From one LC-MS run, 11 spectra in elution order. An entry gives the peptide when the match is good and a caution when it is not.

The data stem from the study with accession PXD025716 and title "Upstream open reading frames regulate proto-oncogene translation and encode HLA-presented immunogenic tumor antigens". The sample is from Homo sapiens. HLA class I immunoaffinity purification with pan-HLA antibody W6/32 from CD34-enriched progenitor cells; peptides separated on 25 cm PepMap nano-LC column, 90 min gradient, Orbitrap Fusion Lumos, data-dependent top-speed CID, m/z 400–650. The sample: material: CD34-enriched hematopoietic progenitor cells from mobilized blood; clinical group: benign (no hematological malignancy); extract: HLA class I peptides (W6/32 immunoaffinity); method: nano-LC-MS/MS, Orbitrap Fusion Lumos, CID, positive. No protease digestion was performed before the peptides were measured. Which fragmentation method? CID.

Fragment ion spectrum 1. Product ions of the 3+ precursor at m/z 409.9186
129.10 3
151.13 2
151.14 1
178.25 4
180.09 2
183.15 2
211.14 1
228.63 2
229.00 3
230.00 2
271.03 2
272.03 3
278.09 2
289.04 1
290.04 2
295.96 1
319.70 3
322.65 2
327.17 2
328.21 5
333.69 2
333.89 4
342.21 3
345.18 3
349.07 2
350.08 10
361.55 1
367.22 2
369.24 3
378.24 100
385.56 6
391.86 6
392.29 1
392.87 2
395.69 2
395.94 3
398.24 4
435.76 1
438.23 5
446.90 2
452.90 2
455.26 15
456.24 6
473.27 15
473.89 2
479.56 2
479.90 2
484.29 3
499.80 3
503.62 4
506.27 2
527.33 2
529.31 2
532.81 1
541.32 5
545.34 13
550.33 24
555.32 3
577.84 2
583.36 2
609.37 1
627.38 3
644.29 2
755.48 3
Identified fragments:
y4: 545.34
y6 +PI: 755.48
y6++: 378.24
y7++ +D: 435.76
y8++ +K: 499.80
y9++ +T: 550.33
y9+++: 367.22
b4: 473.27
b6++ +PI: 342.21
b9++ +IRE: 541.32
y1-H2O: 129.10
y4-H2O: 527.33
y6-H2O++: 369.24
b4-H2O: 455.26
b4-NH3: 456.24
b4-NH3++: 228.63
b6-NH3++: 333.69
b9-NH3++: 532.81
int(PI-CO): 183.15
int(PI): 211.14
int(TKD-H2O): 327.17
int(TKD): 345.18
int(PIIRE): 609.37
Candidate: KTKDPIIREK 99%
Mass error: -0.6 ppm; Order not fixed by the main ion series: P5-I6, I7-E9

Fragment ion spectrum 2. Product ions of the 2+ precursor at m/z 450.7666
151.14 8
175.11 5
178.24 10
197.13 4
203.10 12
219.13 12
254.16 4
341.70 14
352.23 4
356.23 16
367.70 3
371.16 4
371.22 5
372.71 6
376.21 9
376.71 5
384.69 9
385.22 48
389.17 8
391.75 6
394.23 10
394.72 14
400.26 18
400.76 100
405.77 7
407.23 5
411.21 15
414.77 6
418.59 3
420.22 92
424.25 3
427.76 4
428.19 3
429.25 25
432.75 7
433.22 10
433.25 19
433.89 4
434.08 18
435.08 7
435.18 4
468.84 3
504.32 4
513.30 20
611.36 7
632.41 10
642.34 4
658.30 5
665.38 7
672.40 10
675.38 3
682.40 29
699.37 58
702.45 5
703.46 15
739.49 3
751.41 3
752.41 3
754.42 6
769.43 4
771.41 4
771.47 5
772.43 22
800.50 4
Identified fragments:
y2 +SL: 219.13
y7: 675.38
y8 +P: 772.43
b6: 611.36
b7 +A: 682.40
b7++: 341.70
b8 +S: 769.43
b8++: 385.22
y8-H2O: 754.42
b7-NH3: 665.38
b8-H2O: 751.41
b8-NH3: 752.41
b8-H2O++: 376.21
b8-NH3++: 376.71
Candidate: KPRSAAASL 99%
Mass error: -0.2 ppm; Order not fixed by the main ion series: R3-A6

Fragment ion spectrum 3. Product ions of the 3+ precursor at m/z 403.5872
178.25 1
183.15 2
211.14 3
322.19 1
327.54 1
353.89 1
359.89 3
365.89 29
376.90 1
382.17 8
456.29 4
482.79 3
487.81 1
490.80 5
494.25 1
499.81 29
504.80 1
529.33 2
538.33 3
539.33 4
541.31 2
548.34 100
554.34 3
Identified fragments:
y7++: 456.29
y8++ +S: 499.81
y9++ +P: 548.34
y9+++: 365.89
b2 +LP: 211.14
b9++: 539.33
y8-H2O++: 490.80
a2: 183.15
Candidate: LPSPLRREKL 90%
Mass error: -0.3 ppm; Order not fixed by the main ion series: P4-K9

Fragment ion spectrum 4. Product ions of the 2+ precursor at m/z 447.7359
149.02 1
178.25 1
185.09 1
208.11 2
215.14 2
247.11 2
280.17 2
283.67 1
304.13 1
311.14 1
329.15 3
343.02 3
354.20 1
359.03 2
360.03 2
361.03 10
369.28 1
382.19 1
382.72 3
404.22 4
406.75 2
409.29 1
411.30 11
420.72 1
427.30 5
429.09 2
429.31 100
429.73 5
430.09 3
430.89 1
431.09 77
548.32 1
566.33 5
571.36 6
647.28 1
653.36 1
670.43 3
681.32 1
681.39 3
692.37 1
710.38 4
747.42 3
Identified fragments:
y5: 566.33
y5++: 283.67
y6 +S: 653.36
y7 +G: 710.38
y8++ +P: 404.22
b2 +SP: 185.09
b4 +GS: 329.15
b8++: 382.19
y5-H2O: 548.32
y7-H2O: 692.37
b4-H2O: 311.14
Candidate: SPGSPLHSL 45%; alternatively SPGSPIHSL 45%
The I/L forms fit the peaks equally well.

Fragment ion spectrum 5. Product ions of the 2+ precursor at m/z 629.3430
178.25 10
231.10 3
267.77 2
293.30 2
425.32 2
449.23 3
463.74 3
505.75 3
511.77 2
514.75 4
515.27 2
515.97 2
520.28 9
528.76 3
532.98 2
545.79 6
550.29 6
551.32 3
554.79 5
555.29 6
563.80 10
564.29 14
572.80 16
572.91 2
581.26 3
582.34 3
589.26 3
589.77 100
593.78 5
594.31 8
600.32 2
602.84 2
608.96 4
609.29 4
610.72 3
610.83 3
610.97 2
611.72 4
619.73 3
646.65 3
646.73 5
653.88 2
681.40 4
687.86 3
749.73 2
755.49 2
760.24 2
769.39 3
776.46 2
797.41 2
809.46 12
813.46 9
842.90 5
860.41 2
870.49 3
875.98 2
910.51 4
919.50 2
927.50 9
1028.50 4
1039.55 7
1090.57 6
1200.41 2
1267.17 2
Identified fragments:
y4: 449.23
y10++: 572.80
b5: 582.34
b6 +V: 681.40
b7 +Q: 809.46
b8 +T: 910.51
b9 +E: 1039.55
b9++: 520.28
b10++ +S: 563.80
y9-H2O++: 515.27
y10-NH3++: 564.29
b10-H2O++: 554.79
b10-NH3++: 555.29
Candidate: LPQSRVQTESL 99%
Mass error: -0.8 ppm; Order not fixed by the main ion series: P2-R5

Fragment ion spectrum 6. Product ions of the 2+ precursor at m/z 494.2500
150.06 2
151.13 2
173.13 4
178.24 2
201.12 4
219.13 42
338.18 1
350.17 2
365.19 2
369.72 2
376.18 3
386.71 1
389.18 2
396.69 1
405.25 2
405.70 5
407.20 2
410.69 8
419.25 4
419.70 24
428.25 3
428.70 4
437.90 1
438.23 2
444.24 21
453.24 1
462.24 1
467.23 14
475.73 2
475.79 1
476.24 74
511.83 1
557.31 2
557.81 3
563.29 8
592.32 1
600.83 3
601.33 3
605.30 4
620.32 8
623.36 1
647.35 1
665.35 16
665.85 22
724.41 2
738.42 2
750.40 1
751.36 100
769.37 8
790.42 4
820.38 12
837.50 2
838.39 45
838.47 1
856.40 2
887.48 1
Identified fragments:
y2 +SL: 219.13
y3 +M: 350.17
y4 +G: 407.20
y6 +PT: 605.30
b7: 769.37
b8 +S: 856.40
b8++: 428.70
y2-H2O: 201.12
y4-H2O: 389.18
b3-H2O: 365.19
b4-H2O: 462.24
b5-H2O: 563.29
b6-H2O: 620.32
b7-H2O: 751.36
b7-H2O++: 376.18
b8-H2O: 838.39
b8-H2O++: 419.70
Candidate: EPRPTGMSL 99%
Mass error: -0.1 ppm; Order not fixed by the main ion series: E1-R3, P4-T5
Another precursor seems to contribute: VPGNRVTIM [z=2] - y1 150.06, b6 623.36, b7 724.41, y7 790.42, y8 887.48

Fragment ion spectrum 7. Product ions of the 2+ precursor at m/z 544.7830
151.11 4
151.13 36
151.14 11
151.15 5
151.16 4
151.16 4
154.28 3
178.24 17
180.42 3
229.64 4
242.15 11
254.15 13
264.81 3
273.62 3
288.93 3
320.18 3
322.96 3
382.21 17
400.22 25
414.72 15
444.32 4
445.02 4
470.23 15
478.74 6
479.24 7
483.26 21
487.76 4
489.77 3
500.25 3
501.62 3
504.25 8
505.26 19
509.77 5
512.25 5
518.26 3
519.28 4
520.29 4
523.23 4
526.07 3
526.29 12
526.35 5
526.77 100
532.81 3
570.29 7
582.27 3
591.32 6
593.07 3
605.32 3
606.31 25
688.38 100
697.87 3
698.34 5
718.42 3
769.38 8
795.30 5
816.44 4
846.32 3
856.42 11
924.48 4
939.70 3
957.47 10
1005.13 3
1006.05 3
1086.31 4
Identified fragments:
y3 +STL: 320.18
y5 +QA: 519.28
y6 +S: 606.31
b5: 483.26
b6 +S: 570.29
b7 +Q: 698.34
b8 +A: 769.38
b9 +S: 856.42
b10 +T: 957.47
Candidate: APSNLSQASTL 90%
Mass error: +0.5 ppm; Order not fixed by the main ion series: A1-L5
Another precursor seems to contribute: GTLQPPFTAR [z=2] - b4 400.22, y5 591.32, y6 688.38, y7 816.44

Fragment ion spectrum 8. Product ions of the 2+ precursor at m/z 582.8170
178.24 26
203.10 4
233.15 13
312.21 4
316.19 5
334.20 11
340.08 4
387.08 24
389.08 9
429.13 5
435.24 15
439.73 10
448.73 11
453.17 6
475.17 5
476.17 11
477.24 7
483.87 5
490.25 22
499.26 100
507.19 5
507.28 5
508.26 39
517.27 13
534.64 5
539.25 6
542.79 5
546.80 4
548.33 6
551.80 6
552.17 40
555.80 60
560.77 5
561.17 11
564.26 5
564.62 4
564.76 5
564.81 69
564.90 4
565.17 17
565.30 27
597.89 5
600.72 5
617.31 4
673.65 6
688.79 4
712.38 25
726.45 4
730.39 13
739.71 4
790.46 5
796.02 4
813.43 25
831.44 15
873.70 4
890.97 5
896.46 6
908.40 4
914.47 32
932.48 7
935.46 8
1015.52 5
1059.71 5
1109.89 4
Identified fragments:
y2 +TL: 233.15
y3 +T: 334.20
y4 +T: 435.24
y5 +L: 548.33
b5: 617.31
b6 +L: 730.39
b7 +T: 831.44
b8 +T: 932.48
b9++ +T: 517.27
y3-H2O: 316.19
b6-H2O: 712.38
b7-H2O: 813.43
b8-H2O: 914.47
b9-H2O: 1015.52
b9-H2O++: 508.26
Candidate: EPRYALTTTL 99%
Mass error: +0.7 ppm; Order not fixed by the main ion series: E1-A5

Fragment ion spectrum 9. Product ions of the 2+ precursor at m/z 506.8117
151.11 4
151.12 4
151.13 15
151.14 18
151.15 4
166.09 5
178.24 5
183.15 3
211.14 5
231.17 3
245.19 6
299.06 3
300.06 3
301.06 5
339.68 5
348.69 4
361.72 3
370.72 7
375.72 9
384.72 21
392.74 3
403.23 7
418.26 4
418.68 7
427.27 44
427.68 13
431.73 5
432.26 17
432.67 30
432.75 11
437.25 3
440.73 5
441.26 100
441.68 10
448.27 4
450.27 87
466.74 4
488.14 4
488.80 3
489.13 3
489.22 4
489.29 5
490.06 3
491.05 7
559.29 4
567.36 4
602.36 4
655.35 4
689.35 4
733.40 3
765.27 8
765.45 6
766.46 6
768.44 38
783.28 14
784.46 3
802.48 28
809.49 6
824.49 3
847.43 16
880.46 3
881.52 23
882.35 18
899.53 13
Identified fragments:
y2 +IL: 245.19
y5 +RNS: 602.36
y7 +SI: 802.48
y8 +P: 899.53
y8++: 450.27
b2 +IP: 211.14
b5 +SIR: 567.36
b7 +NS: 768.44
b7++: 384.72
b8 +I: 881.52
b8++: 441.26
y7-H2O: 784.46
y7-H2O++: 392.74
b7-H2O++: 375.72
b8-H2O++: 432.26
b8-NH3++: 432.75
a2: 183.15
int(PSIRNS): 655.35
Candidate: IPSIRNSIL 99%
Mass error: +1.2 ppm; Order not fixed by the main ion series: S3-I4, N6-S7

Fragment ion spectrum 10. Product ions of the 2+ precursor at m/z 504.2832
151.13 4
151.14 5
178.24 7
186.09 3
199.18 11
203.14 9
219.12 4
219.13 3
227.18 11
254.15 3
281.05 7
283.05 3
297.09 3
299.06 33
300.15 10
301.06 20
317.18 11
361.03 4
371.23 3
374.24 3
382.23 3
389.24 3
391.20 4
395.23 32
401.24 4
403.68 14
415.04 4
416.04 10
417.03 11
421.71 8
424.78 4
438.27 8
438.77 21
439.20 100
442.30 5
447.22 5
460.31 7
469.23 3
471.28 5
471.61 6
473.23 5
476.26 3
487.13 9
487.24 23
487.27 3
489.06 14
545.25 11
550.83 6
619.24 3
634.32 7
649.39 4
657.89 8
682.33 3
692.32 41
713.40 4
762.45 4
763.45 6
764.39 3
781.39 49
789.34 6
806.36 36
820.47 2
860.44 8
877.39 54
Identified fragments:
y4: 476.26
y6 +SA: 634.32
y7 +F: 781.39
y7++: 391.20
b2 +LL: 227.18
b3 +F: 374.24
b7: 764.39
a2: 199.18
Candidate: LLFSATMPK 55%; alternatively LLFGMGLSGI 5%
Different peptides fit this precursor.

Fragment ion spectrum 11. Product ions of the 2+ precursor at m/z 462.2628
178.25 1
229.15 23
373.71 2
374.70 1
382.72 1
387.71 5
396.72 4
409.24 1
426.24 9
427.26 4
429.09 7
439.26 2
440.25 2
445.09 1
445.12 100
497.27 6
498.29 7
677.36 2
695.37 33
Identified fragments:
y2 +PL: 229.15
y4 +PT: 427.26
y5 +A: 498.29
b4: 426.24
b5 +A: 497.27
b7 +PT: 695.37
y4-H2O: 409.24
b7-H2O: 677.36
Candidate: SPLQAPTPL 90%
Mass error: -1.4 ppm; Order not fixed by the main ion series: S1-Q4, P6-T7, P8-L9